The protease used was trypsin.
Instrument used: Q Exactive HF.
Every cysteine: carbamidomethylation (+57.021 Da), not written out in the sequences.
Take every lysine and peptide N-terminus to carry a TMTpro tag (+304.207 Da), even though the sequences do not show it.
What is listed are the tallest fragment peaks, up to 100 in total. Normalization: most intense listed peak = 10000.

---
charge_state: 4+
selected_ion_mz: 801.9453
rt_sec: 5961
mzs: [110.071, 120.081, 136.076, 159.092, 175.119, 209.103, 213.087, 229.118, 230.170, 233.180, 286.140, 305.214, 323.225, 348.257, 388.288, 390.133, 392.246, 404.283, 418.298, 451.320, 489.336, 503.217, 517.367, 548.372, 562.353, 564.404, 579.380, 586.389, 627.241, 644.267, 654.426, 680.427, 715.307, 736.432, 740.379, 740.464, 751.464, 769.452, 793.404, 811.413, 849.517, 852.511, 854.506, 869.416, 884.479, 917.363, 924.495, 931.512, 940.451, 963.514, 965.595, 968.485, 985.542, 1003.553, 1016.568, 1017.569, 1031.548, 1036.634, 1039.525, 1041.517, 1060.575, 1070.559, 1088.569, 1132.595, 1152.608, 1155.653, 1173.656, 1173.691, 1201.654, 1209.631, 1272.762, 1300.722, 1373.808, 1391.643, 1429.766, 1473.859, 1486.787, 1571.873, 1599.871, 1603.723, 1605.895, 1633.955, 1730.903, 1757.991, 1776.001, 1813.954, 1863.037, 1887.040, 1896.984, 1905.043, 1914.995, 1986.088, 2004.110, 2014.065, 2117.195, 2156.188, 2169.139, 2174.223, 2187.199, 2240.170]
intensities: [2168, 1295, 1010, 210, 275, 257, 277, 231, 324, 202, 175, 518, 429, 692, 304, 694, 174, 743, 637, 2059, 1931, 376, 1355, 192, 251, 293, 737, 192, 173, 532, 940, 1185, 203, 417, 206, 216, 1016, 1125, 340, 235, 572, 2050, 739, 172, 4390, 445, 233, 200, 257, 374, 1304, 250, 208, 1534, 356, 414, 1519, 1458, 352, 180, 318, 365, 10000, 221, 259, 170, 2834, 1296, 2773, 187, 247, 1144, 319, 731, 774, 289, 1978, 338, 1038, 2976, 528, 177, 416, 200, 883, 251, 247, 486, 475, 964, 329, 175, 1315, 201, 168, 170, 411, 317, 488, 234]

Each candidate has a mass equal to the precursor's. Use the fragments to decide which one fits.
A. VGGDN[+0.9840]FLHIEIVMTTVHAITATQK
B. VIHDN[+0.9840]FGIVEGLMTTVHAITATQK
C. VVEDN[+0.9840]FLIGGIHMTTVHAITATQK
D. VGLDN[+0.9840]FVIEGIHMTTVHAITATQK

B; VIHDN[+0.9840]FGIVEGLMTTVHAITATQK.

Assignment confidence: 0.99
Peak identities: 1088.569 -> b7; 884.479 -> b5; 1173.656 -> a8; 1201.654 -> b8; 110.071 -> immonium H; 451.320 -> y1; 852.511 -> y5; 1486.787 -> b11; 1003.553 -> a6; 1031.548 -> b6; 1036.634 -> y7; 517.367 -> b2; 2004.110 -> y16; 965.595 -> y6; 1173.691 -> y8; 120.081 -> immonium F; 680.427 -> y3; 1300.722 -> b9; 769.452 -> b4; 1599.871 -> b12; 751.464 -> y4; 1905.043 -> y15; 654.426 -> b3; 1776.001 -> y14; 1429.766 -> b10; 404.283 -> b1; 579.380 -> y2; 1605.895 -> y12; 305.214 -> tag ion; 1887.040 -> y15-H2O; 1730.903 -> b13; 2169.139 -> b17; 1070.559 -> b7-H2O; 1571.873 -> a12; 1914.995 -> b15-H2O; 1373.808 -> y10; 1060.575 -> a7; 2174.223 -> y18; 209.103 -> int(HA); 562.353 -> y2-NH3; 1813.954 -> b14-H2O; 1272.762 -> y9; 2240.170 -> b18; 229.118 -> int(VE); 2014.065 -> b16-H2O; 1757.991 -> y14-H2O; 286.140 -> int(VEG); 1986.088 -> y16-H2O; 2117.195 -> y17